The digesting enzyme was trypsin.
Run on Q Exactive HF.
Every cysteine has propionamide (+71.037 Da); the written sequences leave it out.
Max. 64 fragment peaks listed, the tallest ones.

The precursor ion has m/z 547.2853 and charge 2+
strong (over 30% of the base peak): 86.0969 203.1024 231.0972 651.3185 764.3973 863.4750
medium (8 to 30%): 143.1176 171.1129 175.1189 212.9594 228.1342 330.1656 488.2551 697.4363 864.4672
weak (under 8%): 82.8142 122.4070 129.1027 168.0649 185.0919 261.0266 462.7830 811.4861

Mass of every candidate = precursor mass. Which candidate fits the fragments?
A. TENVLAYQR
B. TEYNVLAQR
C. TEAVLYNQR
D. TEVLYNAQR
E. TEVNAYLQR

D, TEVLYNAQR. b and y ions matched: 3 for A, 3 for B, 3 for C, 7 for D and 5 for E.

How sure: 0.99
Fragment assignments:
  86.0969 imm. L/I
  175.1189 y_1
  203.1024 a_2
  231.0972 b_2
  330.1656 b_3
  488.2551 y_4
  651.3185 y_5
  764.3973 y_6
  863.4750 y_7